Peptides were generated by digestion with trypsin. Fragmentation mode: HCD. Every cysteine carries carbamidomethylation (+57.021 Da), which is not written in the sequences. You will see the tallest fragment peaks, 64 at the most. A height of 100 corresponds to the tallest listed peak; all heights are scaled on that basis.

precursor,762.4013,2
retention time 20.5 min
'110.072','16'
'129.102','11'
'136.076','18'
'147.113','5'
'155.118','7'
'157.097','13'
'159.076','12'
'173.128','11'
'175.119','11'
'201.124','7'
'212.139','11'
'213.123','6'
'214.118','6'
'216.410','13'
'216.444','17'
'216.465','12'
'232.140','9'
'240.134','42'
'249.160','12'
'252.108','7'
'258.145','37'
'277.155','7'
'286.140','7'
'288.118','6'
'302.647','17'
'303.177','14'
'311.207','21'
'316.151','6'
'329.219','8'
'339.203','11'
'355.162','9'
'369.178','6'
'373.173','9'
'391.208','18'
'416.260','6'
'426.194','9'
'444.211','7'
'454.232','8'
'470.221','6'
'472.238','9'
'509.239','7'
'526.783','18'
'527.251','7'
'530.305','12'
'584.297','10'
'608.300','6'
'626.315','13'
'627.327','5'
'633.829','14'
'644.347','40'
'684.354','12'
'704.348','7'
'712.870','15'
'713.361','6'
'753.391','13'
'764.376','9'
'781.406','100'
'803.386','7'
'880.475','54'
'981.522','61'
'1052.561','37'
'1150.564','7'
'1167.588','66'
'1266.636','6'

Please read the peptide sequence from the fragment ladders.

Given a precursor m/z of 762.4013 and a charge of 2+, the neutral mass equals 1522.788 Da.

y series (read from the C-terminus; start 19.018, water plus a proton):
y1 175.119: +156.101 = R
y2 232.140: +57.021 = G
y3 303.177: +71.037 = A
y4 416.260: +113.083 = L/I
y5 530.305: +114.045 = N
y6 644.347: +114.042 = N
y7 781.406: +137.059 = H
y8 880.475: +99.069 = V
y9 981.522: +101.047 = T
y10 1052.561: +71.039 = A
y11 1167.588: +115.027 = D
Mass difference, last y ion to MH+: 356.21 = residues left unassigned

From the N-terminus, the b series, with one proton (1.007) as its origin:
b(n) 157.097: +156.090 = a gap, perhaps R, or G + V
b(n) 258.145: +101.048 = T
b(n) 472.238: +214.093 = a gap, perhaps D + V

Given the precursor mass, the b ion at 258.145 and the y ion at 1167.588 break bonds that are 99.07 apart: V

That gives [156.090]TVDATVHNNLAGR; these steps do not settle the rest. Each L may be isoleucine.

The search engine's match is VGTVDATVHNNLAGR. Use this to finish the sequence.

156.090: VG, 156.090 by calculation
Calculated mass 1522.785 Da; observed 1522.788 Da.

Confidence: 0.99
Peak annotations:
781.406  y7
1167.588  y11
981.522  y9
880.475  y8
240.134  b3-H2O
644.347  y6
258.145  b3
1052.561  y10
391.208  y7++
526.783  y10++
110.072  immonium H
712.870  y14++
303.177  y3
633.829  y12++
157.097  b2
626.315  b7-H2O
753.391  p-H2O++
159.076  internal GT
684.354  y13++
530.305  y5
175.119  y1
173.128  internal TV-CO
339.203  b4-H2O
129.102  a2
584.297  y11++
472.238  b5
764.376  y7-NH3
373.173  internal GTVD
232.140  y2
454.232  b5-H2O
704.348  y14-NH3++
286.140  internal VDA
252.108  internal HN
201.124  internal TV
1150.564  y11-NH3
316.151  internal TVD
288.118  internal DAT
416.260  y4
627.327  y6-NH3